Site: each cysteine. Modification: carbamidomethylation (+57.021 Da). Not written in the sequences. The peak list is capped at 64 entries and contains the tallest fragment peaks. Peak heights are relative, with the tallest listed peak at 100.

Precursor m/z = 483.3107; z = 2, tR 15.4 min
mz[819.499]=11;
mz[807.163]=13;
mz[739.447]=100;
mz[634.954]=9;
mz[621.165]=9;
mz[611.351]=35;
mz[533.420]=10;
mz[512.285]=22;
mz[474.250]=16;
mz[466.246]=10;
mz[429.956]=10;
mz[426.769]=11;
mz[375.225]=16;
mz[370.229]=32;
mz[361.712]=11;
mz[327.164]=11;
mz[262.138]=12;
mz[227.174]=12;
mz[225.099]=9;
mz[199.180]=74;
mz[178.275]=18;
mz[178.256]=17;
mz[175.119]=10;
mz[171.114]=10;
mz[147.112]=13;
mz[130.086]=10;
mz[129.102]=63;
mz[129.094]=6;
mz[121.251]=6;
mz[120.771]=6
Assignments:
mz,ion
147.112,y(1)
262.138,y(2)
375.225,y(3)
512.285,y(4)
611.351,y(5)
739.447,y(6)
370.229,y(6)^2
426.769,y(7)^2
227.174,b(2)
819.499,b(7)
129.102,y(1)-18
130.086,y(1)-17
361.712,y(6)-17^2
199.180,a(2)
Peptide: LIKVHLDK
Match confidence: very strong
Mods: none | Elemental formula: C45H80N12O11 | Precursor mass error: -0.1 ppm | Share of listed intensity explained: 71% | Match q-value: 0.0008 | Source protein: Small ribosomal subunit protein eS7 (Rps7, P62082) | Protein's organism: Mus musculus | Precursor neutral mass: 964.607 Da | Stretches of unproven order: none

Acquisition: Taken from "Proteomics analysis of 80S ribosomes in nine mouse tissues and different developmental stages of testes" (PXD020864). Species of origin: Mus musculus. Recorded for this sample: material: brain; time: adult; extract: 80S ribosome (monosome) proteins. Enzyme used for proteolysis: trypsin. These are HCD spectra acquired on Orbitrap Fusion Lumos.